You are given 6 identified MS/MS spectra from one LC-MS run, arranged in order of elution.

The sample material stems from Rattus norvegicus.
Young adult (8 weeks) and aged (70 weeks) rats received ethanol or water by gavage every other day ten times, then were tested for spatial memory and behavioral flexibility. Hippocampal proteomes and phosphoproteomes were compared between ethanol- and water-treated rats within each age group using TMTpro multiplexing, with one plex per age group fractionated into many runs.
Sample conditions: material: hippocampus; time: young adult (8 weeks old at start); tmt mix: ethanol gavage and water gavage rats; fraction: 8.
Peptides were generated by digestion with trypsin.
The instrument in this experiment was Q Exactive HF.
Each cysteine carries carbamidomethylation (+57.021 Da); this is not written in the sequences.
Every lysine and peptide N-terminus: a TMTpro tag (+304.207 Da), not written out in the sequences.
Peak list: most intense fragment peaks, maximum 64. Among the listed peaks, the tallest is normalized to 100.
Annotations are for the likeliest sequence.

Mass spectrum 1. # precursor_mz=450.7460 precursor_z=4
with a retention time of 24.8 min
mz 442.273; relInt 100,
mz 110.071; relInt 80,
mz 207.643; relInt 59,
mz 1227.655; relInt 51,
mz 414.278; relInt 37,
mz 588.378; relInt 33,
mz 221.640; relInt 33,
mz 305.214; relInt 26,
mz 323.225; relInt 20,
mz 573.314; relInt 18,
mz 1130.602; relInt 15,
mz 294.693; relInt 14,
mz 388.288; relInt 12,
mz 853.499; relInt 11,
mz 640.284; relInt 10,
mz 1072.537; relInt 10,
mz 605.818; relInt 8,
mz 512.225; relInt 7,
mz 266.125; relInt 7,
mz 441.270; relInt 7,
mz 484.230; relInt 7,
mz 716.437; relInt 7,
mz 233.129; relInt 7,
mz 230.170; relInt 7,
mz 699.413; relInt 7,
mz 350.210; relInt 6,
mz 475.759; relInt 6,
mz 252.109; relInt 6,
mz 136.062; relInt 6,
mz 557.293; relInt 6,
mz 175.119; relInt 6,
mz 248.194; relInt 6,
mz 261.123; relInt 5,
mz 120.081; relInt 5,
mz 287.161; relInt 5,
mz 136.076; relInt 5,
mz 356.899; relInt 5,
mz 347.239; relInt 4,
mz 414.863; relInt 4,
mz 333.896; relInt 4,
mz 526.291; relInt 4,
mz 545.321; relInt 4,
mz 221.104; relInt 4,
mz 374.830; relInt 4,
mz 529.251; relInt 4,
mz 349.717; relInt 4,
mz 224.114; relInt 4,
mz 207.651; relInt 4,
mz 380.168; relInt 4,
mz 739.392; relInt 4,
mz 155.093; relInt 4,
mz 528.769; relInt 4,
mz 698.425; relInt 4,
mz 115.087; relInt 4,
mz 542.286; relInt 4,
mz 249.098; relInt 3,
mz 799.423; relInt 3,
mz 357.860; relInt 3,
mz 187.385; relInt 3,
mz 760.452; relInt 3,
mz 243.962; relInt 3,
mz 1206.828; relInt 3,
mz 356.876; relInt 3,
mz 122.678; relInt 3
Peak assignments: 588.378: y2 +HK, 294.693: y2++, 716.437: y3 +Q, 853.499: y4 +H, 1130.602: y6 +YN, 1227.655: y7 +P, 442.273: b1 +H, 221.640: b1++, 573.314: b2 +M, 287.161: b2++, 698.425: y3-H2O, 699.413: y3-NH3, 350.210: y3-NH3++, 475.759: y5-NH3++, 557.293: y6-NH3++, 605.818: y7-NH3++, 414.278: a1, 545.321: a2, 224.114: int NH-CO, 233.129: int PY-CO, 252.109: int NH, 261.123: int PY, 266.125: int HQ, 380.168: int NHQ, 512.225: int PYNH, 640.284: int PYNHQ, 110.071: imm H, 136.076: imm Y, 305.214: intact tag
Proposed peptides:
  HMPYNHQHK [99%]
Residues whose order the peaks leave open: Y4-N5, H8-K9

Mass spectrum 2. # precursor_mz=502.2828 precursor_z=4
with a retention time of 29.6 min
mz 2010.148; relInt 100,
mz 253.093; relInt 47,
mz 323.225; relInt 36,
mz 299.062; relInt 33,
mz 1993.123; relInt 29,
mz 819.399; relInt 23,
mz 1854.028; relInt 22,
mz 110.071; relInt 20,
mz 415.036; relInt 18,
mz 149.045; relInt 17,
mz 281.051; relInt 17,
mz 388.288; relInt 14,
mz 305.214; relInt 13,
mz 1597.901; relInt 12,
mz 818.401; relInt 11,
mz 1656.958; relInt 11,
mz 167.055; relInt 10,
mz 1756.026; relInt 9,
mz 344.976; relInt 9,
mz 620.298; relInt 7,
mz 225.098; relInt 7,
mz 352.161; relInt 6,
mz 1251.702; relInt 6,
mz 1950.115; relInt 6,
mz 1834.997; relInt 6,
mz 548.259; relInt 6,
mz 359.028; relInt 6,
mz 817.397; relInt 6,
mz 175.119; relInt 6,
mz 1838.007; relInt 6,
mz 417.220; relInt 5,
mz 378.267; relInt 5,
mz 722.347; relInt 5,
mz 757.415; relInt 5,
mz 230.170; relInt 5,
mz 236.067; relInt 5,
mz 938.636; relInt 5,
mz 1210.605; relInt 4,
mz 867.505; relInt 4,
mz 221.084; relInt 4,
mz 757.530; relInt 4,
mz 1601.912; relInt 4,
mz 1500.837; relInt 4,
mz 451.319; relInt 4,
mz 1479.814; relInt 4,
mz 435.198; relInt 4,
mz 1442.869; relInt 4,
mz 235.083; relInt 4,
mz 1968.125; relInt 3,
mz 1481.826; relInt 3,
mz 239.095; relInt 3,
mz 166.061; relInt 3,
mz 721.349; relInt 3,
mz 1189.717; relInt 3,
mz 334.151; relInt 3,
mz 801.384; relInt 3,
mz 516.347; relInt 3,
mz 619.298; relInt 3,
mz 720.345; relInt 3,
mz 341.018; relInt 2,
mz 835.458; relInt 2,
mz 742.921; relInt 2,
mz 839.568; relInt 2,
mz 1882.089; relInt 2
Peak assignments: 175.119: y1 +R, 417.220: y4 +GQG, 548.259: y5 +M, 619.298: y6 +A, 720.345: y7 +T, 817.397: y8 +P, 757.415: b4, 1189.717: b5 +K, 352.161: y7-NH3++, 110.071: imm H, 305.214: intact tag
Proposed peptides:
  DHVTKPTAMGQGR [90%]
Residues whose order the peaks leave open: D1-T4, G10-G12

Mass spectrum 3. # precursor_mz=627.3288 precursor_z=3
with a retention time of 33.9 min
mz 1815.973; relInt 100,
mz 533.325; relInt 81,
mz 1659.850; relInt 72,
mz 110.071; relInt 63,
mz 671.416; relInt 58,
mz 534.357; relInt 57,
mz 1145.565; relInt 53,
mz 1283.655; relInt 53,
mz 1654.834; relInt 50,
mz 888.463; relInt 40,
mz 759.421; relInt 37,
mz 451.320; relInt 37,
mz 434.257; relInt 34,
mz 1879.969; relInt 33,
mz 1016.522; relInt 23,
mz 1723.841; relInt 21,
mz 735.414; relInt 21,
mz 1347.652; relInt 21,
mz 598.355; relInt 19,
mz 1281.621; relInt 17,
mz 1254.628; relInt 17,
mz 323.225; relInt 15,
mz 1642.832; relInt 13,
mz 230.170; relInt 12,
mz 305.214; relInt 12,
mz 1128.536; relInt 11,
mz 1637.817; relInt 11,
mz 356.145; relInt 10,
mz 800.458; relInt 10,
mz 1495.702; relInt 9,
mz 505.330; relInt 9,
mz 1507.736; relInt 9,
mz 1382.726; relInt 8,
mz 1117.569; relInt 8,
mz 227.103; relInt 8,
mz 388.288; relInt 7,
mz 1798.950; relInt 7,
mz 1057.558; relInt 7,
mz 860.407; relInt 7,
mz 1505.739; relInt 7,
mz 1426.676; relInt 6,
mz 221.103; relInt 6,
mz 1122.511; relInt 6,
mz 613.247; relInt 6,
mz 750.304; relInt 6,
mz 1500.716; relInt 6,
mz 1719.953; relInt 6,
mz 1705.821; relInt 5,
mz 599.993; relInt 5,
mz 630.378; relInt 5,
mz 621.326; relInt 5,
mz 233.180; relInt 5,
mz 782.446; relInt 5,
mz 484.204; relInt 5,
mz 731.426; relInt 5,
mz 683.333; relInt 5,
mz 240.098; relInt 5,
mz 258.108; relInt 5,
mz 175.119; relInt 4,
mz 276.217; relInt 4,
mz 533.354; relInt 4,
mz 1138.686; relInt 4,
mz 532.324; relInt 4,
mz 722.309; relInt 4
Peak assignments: 451.320: y1 +K, 598.355: y2 +M(ox), 735.414: y3 +H, 1347.652: y8, 434.257: b1 +E, 533.325: b2 +V, 630.378: b3 +P, 759.421: b4 +E, 888.463: b5 +E, 1016.522: b6 +Q, 1145.565: b7 +E, 534.357: y2-CH4SO, 671.416: y3-CH4SO, 800.458: y4-CH4SO, 1057.558: y6-CH4SO, 1283.655: y8-CH4SO, 1382.726: y9-CH4SO, 1128.536: b7-NH3, 505.330: a2, 731.426: a4, 1117.569: a7, 621.326: precursor-H2O+++, 1879.969: precursor, 356.145: int PEE, 484.204: int PEEQ, 613.247: int PEEQE, 750.304: int PEEQEH, 110.071: imm H, 305.214: intact tag
Proposed peptides:
  EVPEEQEHM(ox)K [99%]
Residues whose order the peaks leave open: none

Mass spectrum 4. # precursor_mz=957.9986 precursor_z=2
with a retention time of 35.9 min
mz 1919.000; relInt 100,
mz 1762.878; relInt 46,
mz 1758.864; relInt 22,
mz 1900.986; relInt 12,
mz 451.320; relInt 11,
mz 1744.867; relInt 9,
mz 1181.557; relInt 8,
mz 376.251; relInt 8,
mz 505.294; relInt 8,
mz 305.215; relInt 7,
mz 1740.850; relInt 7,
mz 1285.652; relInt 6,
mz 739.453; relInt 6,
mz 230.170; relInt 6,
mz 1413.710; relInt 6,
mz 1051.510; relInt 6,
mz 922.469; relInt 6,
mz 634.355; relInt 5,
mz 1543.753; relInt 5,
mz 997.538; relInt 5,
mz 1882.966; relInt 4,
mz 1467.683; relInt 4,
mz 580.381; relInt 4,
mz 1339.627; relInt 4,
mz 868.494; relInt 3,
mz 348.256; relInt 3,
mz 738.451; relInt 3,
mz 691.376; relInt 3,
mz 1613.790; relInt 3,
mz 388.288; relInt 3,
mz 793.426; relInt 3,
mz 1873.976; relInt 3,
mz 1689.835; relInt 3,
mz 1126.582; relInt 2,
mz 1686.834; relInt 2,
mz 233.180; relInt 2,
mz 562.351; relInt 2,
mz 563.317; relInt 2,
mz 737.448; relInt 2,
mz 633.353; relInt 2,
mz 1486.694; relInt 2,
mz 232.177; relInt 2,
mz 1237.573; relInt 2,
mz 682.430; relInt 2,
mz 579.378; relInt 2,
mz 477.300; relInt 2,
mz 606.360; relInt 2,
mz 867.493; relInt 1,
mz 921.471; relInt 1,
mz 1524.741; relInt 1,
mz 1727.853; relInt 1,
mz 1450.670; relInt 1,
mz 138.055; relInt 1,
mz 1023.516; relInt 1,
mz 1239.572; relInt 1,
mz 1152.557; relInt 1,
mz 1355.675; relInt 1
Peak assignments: 451.320: y1 +K, 579.378: y2 +Q, 737.448: y4 +GT, 376.251: b1 +A, 505.294: b2 +E, 633.353: b4 +GA, 562.351: y2-NH3, 348.256: a1, 477.300: a2, 305.215: intact tag
Proposed peptides:
  AEGAGTEEEGTQK [90%]
Residues whose order the peaks leave open: G3-A4, G5-E9, G10-T11

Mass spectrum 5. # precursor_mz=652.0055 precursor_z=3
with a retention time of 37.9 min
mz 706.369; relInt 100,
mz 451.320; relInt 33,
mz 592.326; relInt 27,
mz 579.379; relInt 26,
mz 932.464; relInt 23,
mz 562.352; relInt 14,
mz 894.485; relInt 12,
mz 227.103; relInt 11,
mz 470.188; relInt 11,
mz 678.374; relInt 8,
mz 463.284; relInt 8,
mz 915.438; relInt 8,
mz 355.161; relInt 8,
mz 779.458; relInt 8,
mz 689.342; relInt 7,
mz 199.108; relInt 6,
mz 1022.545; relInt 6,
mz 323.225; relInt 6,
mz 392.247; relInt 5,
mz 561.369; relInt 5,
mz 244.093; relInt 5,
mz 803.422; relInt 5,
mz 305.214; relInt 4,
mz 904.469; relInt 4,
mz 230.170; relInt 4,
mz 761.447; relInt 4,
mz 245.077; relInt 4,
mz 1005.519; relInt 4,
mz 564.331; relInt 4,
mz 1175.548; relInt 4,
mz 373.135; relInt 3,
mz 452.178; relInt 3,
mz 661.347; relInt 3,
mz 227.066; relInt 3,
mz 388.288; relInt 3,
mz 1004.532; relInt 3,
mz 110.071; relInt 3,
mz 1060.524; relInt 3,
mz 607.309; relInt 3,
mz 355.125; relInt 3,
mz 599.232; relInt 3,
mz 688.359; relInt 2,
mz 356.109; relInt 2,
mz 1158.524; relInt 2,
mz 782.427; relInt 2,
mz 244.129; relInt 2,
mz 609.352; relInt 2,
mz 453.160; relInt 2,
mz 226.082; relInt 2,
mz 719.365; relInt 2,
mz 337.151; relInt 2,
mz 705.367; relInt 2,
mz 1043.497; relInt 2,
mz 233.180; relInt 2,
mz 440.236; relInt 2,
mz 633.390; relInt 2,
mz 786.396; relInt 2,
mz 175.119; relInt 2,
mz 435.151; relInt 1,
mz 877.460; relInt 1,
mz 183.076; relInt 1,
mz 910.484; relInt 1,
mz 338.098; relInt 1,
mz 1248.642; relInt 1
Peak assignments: 451.320: y1 +K, 579.379: y2 +Q, 779.458: y4 +EA, 894.485: y5 +D, 1022.545: y6 +Q, 1248.642: y8 +PE, 392.247: b1 +S, 463.284: b2 +A, 592.326: b3 +E, 706.369: b4 +N, 803.422: b5 +P, 932.464: b6 +E, 1060.524: b7 +Q, 1175.548: b8 +D, 561.369: y2-H2O, 562.352: y2-NH3, 633.390: y3-NH3, 761.447: y4-H2O, 877.460: y5-NH3, 1004.532: y6-H2O, 1005.519: y6-NH3, 688.359: b4-H2O, 689.342: b4-NH3, 786.396: b5-NH3, 915.438: b6-NH3, 1043.497: b7-NH3, 1158.524: b8-NH3, 564.331: a3, 678.374: a4, 904.469: a6, 199.108: int PE-CO, 226.082: int EN-H2O, 227.066: int DE-H2O, 227.103: int PE, 244.093: int EN, 245.077: int DE, 337.151: int PEQ-H2O, 355.125: int EQD-H2O, 355.161: int PEQ, 373.135: int EQD, 470.188: int ENPE, 599.232: int PEQDE, 305.214: intact tag
Proposed peptides:
  SAENPEQDEAQK [99%]
Residues whose order the peaks leave open: E9-A10

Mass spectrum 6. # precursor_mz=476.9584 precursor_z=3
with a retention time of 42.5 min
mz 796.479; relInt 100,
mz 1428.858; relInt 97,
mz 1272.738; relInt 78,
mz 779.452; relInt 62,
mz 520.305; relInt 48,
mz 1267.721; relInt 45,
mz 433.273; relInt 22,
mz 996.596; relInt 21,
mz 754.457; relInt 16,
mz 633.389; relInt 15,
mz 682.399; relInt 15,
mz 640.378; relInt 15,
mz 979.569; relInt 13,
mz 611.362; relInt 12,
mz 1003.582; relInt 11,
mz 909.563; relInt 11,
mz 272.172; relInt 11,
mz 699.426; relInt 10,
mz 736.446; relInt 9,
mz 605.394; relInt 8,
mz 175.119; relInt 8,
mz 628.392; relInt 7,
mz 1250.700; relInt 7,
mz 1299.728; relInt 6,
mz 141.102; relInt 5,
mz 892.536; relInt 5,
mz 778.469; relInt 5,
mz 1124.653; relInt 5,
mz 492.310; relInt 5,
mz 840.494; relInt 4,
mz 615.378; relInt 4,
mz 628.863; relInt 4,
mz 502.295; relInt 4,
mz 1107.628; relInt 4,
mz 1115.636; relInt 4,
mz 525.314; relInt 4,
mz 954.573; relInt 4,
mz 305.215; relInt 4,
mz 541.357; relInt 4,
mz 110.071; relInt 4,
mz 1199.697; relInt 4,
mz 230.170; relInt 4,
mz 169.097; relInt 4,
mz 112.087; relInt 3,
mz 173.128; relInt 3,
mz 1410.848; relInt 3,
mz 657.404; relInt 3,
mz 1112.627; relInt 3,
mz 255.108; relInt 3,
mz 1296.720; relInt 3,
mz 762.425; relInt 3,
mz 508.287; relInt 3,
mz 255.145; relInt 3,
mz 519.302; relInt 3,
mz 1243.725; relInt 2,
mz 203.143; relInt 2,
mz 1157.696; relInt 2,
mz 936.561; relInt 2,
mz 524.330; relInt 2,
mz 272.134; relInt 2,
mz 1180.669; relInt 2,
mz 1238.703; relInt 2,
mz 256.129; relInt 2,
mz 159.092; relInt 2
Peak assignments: 175.119: y1 +R, 272.172: y2 +P, 541.357: y4 +IR, 628.392: y5 +S, 699.426: y6 +A, 796.479: y7 +P, 909.563: y8 +L, 996.596: y9 +S, 433.273: b1 +Q, 520.305: b2 +S, 633.389: b3 +L, 1157.696: b8, 255.145: y2-NH3, 524.330: y4-NH3, 611.362: y5-NH3, 682.399: y6-NH3, 778.469: y7-H2O, 779.452: y7-NH3, 892.536: y8-NH3, 979.569: y9-NH3, 502.295: b2-H2O, 615.378: b3-H2O, 492.310: a2, 605.394: a3, 1428.858: precursor, 141.102: int PA-CO, 169.097: int PA, 256.129: int PAS, 525.314: int PASIR, 112.087: imm R-NH3, 305.215: intact tag
Proposed peptides:
  QSLPASIRPR [99%]
Residues whose order the peaks leave open: I7-R8